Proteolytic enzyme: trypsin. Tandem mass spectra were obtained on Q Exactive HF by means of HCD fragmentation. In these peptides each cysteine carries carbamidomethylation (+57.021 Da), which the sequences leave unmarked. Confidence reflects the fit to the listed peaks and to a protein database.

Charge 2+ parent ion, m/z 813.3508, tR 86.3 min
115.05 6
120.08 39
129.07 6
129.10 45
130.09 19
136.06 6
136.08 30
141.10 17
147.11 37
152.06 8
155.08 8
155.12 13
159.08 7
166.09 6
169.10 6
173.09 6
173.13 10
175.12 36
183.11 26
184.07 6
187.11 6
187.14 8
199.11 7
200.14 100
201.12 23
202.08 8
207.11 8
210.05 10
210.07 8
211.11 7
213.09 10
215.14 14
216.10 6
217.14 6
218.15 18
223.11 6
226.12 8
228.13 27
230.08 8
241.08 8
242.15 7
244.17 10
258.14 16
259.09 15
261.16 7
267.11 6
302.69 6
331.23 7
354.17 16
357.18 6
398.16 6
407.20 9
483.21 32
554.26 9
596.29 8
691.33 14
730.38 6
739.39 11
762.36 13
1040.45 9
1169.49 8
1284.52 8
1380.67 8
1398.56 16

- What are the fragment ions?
  147.11: y1+, 407.20: y3+, 554.26: y4+, 691.33: y5+, 762.36: y6+, 1040.45: y8+, 1169.49: y9+, 1284.52: y10+, 1398.56: y11+, 228.13: b2+, 129.10: y1-H2O+, 130.09: y1-NH3+, 258.14: y2-H2O+, 211.11: b2-NH3+, 200.14: a2+, 202.08: int(ND-CO), 230.08: int(ND), 120.08: imm(F), 136.08: imm(Y)

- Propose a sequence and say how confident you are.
  1. NINDEDYAHFMEK - 99%